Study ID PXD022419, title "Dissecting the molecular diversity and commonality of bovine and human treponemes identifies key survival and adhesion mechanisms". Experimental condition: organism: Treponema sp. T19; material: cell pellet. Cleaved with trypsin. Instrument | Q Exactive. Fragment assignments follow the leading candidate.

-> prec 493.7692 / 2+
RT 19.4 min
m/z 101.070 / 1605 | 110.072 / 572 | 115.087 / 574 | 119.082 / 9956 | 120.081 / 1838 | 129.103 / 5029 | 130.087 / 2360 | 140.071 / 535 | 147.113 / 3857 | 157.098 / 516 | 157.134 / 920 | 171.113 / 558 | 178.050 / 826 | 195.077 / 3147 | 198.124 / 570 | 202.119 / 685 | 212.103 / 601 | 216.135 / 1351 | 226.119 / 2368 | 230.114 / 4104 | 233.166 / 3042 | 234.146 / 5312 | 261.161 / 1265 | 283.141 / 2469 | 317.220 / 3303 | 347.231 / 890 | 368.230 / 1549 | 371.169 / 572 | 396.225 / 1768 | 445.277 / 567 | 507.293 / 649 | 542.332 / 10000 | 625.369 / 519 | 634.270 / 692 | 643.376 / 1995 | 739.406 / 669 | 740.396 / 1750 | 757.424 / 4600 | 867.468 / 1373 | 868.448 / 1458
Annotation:
147.11 y1 +K
317.22 y3 +GL
445.28 y4 +Q
542.33 y5 +P
643.38 y6 +T
757.42 y7 +N
230.11 b2 +TQ
129.10 y1-H2O
130.09 y1-NH3
625.37 y6-H2O
739.41 y7-H2O
740.40 y7-NH3
867.47 y8-H2O
868.45 y8-NH3
212.10 b2-H2O
202.12 a2
171.11 internal GL
198.12 internal PQ-CO
226.12 internal PQ
283.14 internal PQG
396.23 internal PQGL
Top hit: TQNTPQGLK
Posterior probability: 0.99
Modified residues: none
Elemental formula: C41H71N13O15
Calculated mass: 985.5193 Da
Mass error: +4.6 ppm
Intensity explained: 59%
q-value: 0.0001
Neutral mass: 985.524 Da
Order taken from the database: T1-Q2, G7-L8